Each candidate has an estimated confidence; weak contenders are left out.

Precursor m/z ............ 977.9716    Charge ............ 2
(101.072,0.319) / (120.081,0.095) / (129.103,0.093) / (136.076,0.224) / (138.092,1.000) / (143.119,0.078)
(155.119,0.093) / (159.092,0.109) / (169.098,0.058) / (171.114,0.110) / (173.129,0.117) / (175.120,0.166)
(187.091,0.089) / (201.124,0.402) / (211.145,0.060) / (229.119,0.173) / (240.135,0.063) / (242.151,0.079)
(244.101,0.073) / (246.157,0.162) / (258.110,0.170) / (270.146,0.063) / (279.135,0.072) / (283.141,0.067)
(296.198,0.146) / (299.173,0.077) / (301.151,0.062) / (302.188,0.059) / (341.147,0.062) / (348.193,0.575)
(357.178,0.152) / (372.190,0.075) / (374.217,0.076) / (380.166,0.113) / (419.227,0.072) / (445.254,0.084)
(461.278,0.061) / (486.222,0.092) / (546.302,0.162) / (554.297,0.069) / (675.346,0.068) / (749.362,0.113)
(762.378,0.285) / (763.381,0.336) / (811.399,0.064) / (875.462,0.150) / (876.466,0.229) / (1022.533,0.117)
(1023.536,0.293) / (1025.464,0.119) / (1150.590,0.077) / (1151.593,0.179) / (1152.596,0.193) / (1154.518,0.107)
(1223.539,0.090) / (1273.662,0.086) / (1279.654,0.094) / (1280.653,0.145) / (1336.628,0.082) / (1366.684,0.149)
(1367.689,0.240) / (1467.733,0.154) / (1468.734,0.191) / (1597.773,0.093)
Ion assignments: imm(Q) 101.07; imm(F) 120.08; y1 175.12; a2 201.12; b2 229.12; y2 246.16; int TAQ-18 283.14; int TAQ 301.15; int FLS 348.19; b3 357.18; int TAQA 372.19; y3 374.22; y4 445.25; b4 486.22; y5 546.30; y6 675.35; y7 762.38; y7 iso1 763.38; y8 875.46; y8 iso1 876.47; y9 1022.53; y9 iso1 1023.54; y10 1150.59; y10 iso1 1151.59; y10 iso2 1152.60
Interpretation: DLQETSQ(deam)QFLSETAQAR selected as M+2
Confidence: fair, 65%
Not ruled out: DLQETSQQ(deam)FLSETAQAR selected as M+2 (speculative, 25%)
Source protein: Gas vesicle protein GvpC (gvpC, A0ACC7S114)
Observed mass: 1953.929 Da (M+2 peak)

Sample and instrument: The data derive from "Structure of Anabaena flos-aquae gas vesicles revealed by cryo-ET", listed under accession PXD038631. Sample origin: Dolichospermum flos-aquae 04-10. Purified native gas vesicles in HEPES cross-linked with BS3 or DSSO, quenched with Tris, S-Trap trypsin digestion; nanoLC C18 Aurora column, 43 min gradient, positive mode DDA top-12 on Q Exactive HF. Recorded for this sample: material: purified gas vesicles; treatment: cross-linker DSSO. Digest: trypsin. Note that the data were acquired on Q Exactive HF with HCD fragmentation.